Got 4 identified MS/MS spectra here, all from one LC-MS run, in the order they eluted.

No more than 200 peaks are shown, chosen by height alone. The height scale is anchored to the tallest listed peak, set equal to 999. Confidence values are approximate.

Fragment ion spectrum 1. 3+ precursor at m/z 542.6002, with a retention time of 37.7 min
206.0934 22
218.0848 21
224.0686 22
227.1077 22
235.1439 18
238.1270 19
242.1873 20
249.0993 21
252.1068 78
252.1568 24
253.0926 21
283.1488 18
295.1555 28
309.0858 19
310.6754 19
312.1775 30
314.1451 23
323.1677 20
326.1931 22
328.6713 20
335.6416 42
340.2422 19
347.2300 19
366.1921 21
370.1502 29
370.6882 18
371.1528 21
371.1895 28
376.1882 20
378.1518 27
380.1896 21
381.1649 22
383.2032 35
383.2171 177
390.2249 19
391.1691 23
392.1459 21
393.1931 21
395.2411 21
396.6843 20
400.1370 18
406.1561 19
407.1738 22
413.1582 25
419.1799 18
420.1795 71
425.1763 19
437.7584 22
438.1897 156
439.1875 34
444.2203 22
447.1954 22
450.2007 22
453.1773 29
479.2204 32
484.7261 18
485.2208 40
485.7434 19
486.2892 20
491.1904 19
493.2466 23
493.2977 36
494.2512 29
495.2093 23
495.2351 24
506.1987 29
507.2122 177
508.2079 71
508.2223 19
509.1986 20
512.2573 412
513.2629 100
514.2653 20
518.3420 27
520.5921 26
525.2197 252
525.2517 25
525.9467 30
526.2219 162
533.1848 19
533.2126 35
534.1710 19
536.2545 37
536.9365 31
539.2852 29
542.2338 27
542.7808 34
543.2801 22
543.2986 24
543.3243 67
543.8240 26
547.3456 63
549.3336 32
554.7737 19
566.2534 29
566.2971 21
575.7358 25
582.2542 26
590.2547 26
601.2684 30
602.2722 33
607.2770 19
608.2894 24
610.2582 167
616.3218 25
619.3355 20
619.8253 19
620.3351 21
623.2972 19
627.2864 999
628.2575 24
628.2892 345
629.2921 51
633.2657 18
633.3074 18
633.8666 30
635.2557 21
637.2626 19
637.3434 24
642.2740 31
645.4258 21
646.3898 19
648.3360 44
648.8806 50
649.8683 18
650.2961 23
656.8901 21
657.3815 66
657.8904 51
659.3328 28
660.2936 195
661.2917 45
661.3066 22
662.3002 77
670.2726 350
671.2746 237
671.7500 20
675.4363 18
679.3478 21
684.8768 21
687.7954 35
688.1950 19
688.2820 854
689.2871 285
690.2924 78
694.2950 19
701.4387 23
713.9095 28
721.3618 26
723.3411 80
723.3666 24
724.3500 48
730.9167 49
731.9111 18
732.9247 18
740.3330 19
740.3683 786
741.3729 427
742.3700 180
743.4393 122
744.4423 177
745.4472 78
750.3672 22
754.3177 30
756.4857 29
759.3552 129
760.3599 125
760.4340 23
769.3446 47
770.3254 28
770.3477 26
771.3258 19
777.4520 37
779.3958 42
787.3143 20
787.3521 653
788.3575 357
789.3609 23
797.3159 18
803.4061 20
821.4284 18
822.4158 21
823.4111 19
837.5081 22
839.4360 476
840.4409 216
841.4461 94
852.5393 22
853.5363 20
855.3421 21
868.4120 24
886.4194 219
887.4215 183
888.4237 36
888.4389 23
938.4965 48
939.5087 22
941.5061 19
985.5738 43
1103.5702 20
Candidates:
#1 HNWSYVVIDEAHR (prob. 99%)
Molecular formula: C73H104N22O21 | Calculated mass: 1624.7746 Da | Matched intensity: 68% | Bonds covered: 10 of 12 | Measured neutral mass: 1624.779 Da
Identified fragments: 252.1068 b2, 312.1775 y2, 314.1451 y5++, 335.6416 b5-H2O++, 366.1921 y3-NH3, 370.6882 y6++, 383.2171 y3, 420.1795 b3-H2O, 438.1897 b3, 494.2512 y4-H2O, 495.2351 y4-NH3, 507.2122 b4-H2O, 512.2573 y4, 513.2629 y4 M+1, 514.2653 y4 M+2, 525.2197 b4, 526.2219 b4 M+1, 610.2582 y5-NH3, 627.2864 y5, 628.2892 y5 M+1, 629.2921 y5 M+2, 670.2726 b5-H2O, 671.2746 b5-H2O M+1, 688.2820 b5, 689.2871 b5 M+1, 690.2924 b5 M+2, 723.3411 y6-NH3, 724.3500 y6-NH3 M+1, 740.3683 y6, 741.3729 y6 M+1, 742.3700 y6 M+2, 759.3552 a6, 760.3599 a6 M+1, 769.3446 b6-H2O, 770.3254 b6-NH3, 770.3477 b6-H2O M+1, 771.3258 b6-NH3 M+1, 787.3521 b6, 788.3575 b6 M+1, 789.3609 b6 M+2, 821.4284 y7-H2O, 822.4158 y7-NH3, 839.4360 y7, 840.4409 y7 M+1, 841.4461 y7 M+2, 868.4120 b7-H2O, 886.4194 b7, 887.4215 b7 M+1, 888.4237 b7 M+2, 938.4965 y8

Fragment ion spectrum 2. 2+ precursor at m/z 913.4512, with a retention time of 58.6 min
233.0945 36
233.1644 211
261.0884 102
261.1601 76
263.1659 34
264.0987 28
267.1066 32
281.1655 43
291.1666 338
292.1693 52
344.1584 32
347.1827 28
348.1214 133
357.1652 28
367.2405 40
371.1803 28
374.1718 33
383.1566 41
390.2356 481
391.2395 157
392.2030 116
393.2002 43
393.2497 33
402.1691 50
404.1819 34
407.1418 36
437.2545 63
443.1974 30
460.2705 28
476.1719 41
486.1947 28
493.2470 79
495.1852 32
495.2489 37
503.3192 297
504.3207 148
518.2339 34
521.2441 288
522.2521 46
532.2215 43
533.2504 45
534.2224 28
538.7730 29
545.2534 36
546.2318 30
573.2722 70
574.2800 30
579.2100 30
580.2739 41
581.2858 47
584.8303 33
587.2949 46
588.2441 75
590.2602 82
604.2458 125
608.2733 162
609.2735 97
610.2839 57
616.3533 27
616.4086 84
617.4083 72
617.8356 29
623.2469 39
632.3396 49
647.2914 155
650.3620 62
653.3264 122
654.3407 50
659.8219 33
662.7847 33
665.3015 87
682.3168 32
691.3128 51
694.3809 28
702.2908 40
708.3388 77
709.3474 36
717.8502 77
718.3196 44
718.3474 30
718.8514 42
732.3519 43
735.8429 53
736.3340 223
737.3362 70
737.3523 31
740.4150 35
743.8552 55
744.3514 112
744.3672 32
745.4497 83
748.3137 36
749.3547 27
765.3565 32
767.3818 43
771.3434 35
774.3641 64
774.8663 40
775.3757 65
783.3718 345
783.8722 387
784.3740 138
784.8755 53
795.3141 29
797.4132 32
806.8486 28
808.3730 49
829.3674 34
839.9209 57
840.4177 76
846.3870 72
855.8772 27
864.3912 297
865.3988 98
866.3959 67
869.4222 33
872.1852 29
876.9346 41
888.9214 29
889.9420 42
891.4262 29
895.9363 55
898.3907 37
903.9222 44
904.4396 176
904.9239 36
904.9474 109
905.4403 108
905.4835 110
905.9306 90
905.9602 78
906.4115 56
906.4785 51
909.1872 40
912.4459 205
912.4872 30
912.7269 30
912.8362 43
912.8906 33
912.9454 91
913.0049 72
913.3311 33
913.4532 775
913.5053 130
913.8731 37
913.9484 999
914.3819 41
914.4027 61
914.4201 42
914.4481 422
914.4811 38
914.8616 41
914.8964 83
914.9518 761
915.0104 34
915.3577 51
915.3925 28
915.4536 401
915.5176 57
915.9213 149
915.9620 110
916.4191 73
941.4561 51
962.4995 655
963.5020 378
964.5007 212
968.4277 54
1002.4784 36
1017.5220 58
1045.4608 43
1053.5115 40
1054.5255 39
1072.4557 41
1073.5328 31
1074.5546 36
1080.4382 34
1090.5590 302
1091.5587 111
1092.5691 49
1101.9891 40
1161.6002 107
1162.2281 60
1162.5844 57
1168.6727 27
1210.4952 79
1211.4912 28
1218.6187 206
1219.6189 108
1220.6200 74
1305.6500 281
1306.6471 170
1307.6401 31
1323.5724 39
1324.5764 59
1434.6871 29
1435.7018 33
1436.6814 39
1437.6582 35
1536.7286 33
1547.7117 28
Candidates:
#1 FIMESGAQGC[+57.0215]EIIVSGK (prob. 99%)
Molecular formula: C78H128N20O26S2 | Calculated mass: 1824.8750 Da | Matched intensity: 58% | Bonds covered: 14 of 16 | Measured neutral mass: 1824.888 Da
Identified fragments: 233.1644 a2, 261.1601 b2, 291.1666 y3, 292.1693 y3 M+1, 344.1584 internal SGAQ, 348.1214 internal MES, 390.2356 y4, 391.2395 y4 M+1, 392.2030 b3, 493.2470 a4, 503.3192 y5, 504.3207 y5 M+1, 521.2441 b4, 522.2521 b4 M+1, 590.2602 b5-H2O, 608.2733 b5, 609.2735 b5 M+1, 616.4086 y6, 647.2914 b6-H2O, 653.3264 y13++, 665.3015 b6, 708.3388 a7, 709.3474 a7 M+1, 717.8502 y14++, 718.3196 b7-H2O, 718.3474 y14++ M+1, 718.8514 y14++ M+2, 736.3340 b7, 737.3362 b7 M+1, 745.4497 y7, 774.3641 y15-H2O++, 774.8663 y15-H2O++ M+1, 783.3718 y15++, 783.8722 y15++ M+1, 784.3740 y15++ M+2, 784.8755 y15++ M+3, 839.9209 y16++, 840.4177 y16++ M+1, 846.3870 b8-H2O, 864.3912 b8, 865.3988 b8 M+1, 866.3959 b8 M+2, 904.4396 prec-H2O++, 904.9474 prec-H2O++ M+1, 905.4835 y8, 913.4532 prec++, 913.9484 prec++ M+1, 962.4995 y9, 963.5020 y9 M+1, 964.5007 y9 M+2, 1073.5328 y10-NH3, 1090.5590 y10, 1091.5587 y10 M+1, 1092.5691 y10 M+2, 1161.6002 y11, 1210.4952 b11, 1211.4912 b11 M+1, 1218.6187 y12, 1219.6189 y12 M+1, 1220.6200 y12 M+2, 1305.6500 y13, 1306.6471 y13 M+1, 1307.6401 y13 M+2, 1323.5724 b12, 1324.5764 b12 M+1, 1434.6871 y14, 1435.7018 y14 M+1, 1547.7117 y15-H2O

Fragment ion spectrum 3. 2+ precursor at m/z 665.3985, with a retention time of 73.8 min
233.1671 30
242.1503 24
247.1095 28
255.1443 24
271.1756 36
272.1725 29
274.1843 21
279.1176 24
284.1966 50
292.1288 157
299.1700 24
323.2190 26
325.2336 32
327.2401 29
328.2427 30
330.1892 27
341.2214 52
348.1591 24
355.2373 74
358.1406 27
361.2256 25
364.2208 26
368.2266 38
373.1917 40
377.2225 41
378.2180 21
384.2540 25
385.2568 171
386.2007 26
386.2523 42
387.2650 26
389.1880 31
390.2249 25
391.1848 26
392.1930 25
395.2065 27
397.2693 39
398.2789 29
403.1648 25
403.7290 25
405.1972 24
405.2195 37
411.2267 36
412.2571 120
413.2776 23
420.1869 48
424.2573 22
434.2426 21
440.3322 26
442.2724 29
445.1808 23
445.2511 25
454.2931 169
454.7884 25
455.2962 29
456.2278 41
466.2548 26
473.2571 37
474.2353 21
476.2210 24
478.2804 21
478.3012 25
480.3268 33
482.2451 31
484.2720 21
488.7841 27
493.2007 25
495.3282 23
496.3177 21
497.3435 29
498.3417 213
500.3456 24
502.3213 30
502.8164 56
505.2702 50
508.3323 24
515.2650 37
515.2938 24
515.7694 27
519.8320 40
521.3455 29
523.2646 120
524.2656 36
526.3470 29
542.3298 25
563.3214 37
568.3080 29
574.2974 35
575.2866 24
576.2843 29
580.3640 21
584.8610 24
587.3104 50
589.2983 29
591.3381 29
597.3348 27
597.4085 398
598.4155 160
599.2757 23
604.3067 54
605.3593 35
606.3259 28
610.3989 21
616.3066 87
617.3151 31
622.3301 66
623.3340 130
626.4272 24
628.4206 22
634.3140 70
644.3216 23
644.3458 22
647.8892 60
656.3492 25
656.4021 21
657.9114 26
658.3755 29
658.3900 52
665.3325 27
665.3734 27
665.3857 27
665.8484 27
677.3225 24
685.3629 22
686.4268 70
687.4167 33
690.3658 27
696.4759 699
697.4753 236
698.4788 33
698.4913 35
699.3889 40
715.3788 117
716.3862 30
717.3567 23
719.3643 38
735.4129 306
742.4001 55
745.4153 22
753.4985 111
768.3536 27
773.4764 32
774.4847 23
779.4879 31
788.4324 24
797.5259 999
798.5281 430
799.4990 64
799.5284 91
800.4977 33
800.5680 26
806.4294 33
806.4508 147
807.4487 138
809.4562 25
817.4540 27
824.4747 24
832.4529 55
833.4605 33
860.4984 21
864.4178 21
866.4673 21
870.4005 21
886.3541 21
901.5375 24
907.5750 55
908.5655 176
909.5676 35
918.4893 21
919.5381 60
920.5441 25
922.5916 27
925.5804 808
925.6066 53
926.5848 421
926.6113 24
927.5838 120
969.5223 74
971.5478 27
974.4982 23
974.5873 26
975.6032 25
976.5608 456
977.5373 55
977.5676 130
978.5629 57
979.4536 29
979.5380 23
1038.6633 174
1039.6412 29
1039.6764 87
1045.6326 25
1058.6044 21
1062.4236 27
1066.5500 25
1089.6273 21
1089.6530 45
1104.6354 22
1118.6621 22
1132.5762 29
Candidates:
#1 SGFIQTVVLLPR (prob. 99%)
Molecular formula: C62H104N16O16 | Calculated mass: 1328.7816 Da | Matched intensity: 50% | Bonds covered: 8 of 11 | Measured neutral mass: 1328.782 Da
Identified fragments: 255.1443 y2-NH3, 272.1725 y2, 292.1288 b3, 368.2266 y3-NH3, 385.2568 y3, 405.2195 b4, 413.2776 internal TVVL, 454.2931 y8-H2O++, 454.7884 y8-NH3++, 480.3268 y4-H2O, 498.3417 y4, 515.2650 b5-H2O, 519.8320 y9++, 584.8610 y10-NH3++, 597.4085 y5, 598.4155 y5 M+1, 606.3259 a6, 616.3066 b6-H2O, 617.3151 b6-H2O M+1, 634.3140 b6, 656.4021 prec-H2O++, 696.4759 y6, 697.4753 y6 M+1, 698.4788 y6 M+2, 715.3788 b7-H2O, 716.3862 b7-H2O M+1, 797.5259 y7, 798.5281 y7 M+1, 799.5284 y7 M+2, 832.4529 b8, 833.4605 b8 M+1, 907.5750 y8-H2O, 908.5655 y8-NH3, 909.5676 y8-NH3 M+1, 925.5804 y8, 926.5848 y8 M+1, 927.5838 y8 M+2, 1038.6633 y9, 1058.6044 b10
Likely co-fragmented peptide: GLAIGIALVQYGR (2+), giving 242.1503 b3, 395.2065 y3, 412.2571 b5, 523.2646 y4, 622.3301 y5, 735.4129 y6, 806.4508 y7, 919.5381 y8, 976.5608 y9

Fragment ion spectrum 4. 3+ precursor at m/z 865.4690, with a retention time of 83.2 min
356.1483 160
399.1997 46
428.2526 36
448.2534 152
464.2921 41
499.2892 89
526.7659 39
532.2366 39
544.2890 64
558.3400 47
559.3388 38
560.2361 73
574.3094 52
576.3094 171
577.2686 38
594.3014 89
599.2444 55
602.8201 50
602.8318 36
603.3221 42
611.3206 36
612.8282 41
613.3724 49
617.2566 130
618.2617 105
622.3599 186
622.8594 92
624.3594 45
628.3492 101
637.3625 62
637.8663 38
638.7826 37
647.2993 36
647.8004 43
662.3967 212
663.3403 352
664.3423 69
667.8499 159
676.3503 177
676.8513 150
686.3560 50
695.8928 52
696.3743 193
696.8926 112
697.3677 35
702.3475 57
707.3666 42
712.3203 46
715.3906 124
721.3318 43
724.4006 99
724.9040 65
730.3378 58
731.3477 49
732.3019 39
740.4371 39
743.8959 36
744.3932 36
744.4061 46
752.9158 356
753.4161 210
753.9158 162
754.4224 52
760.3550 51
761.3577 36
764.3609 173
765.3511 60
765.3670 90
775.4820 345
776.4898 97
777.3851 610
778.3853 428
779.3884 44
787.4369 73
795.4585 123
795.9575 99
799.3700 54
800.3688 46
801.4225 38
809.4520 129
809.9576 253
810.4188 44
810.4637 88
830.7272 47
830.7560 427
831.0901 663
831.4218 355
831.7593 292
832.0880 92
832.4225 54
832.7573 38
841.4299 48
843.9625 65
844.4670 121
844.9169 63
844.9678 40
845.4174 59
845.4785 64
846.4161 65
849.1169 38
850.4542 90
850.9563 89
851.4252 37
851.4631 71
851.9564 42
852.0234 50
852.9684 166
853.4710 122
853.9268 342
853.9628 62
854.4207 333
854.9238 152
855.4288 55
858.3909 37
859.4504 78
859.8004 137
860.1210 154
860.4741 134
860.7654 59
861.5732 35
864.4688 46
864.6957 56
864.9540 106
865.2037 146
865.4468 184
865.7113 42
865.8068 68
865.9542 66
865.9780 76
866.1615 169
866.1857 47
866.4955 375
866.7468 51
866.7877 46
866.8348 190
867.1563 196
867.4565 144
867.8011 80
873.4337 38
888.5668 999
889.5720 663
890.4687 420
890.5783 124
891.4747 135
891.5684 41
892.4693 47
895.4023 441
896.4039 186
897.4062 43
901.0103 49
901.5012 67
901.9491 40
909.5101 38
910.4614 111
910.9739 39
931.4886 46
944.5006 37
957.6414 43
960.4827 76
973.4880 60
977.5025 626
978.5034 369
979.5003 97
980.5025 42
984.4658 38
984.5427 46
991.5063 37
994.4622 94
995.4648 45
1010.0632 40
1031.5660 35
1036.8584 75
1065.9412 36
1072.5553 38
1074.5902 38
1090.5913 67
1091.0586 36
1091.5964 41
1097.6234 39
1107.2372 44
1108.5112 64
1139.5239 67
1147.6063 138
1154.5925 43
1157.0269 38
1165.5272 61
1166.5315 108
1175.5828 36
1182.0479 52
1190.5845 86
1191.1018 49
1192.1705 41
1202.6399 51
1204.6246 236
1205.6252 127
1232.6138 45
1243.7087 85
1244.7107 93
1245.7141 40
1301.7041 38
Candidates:
#1 LKLHGLIIPEEFGGLSLNSQSSVR (prob. 90%)
Molecular formula: C116H192N32O35 | Calculated mass: 2593.4228 Da | Matched intensity: 31% | Bonds covered: 12 of 23 | Measured neutral mass: 2593.385 Da
Identified fragments: 428.2526 internal LSLN, 448.2534 y4, 560.2361 internal PEEFG, 574.3094 y11++, 576.3094 y5, 594.3014 y12-NH3++, 602.8201 y12++, 603.3221 y12++ M+1, 613.3724 b11-H2O++, 617.2566 internal PEEFGG, 618.2617 internal PEEFGG M+1, 663.3403 y6, 664.3423 y6 M+1, 676.3503 y13++, 676.8513 y13++ M+1, 744.4061 b14-NH3++, 760.3550 y7-NH3, 761.3577 y7-NH3 M+1, 777.3851 y7, 778.3853 y7 M+1, 779.3884 y7 M+2, 844.4670 b16-NH3++, 844.9169 y16-H2O++, 844.9678 b16-NH3++ M+1, 845.4174 y16-H2O++ M+1, 853.9268 y16++, 854.4207 y16++ M+1, 854.9238 y16++ M+2, 855.4288 y16++ M+3, 859.8004 prec-NH3+++, 873.4337 y8-NH3, 890.4687 y8, 891.4747 y8 M+1, 901.0103 b17-NH3++, 901.9491 y17-NH3++, 910.4614 y17++, 960.4827 y9-NH3, 977.5025 y9, 978.5034 y9 M+1, 979.5003 y9 M+2, 980.5025 y9 M+3, 1010.0632 b19++, 1090.5913 y10, 1091.5964 y10 M+1, 1147.6063 y11, 1204.6246 y12, 1205.6252 y12 M+1

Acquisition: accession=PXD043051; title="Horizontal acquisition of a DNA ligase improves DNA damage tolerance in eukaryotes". The origin of the sample is Adineta vaga. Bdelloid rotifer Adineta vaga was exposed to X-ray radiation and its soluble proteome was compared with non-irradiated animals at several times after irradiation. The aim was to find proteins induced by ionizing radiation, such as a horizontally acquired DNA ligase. Sample conditions: material: whole animal soluble protein extract. Proteolysis was carried out with trypsin. Mass spectrometer used: timsTOF Pro.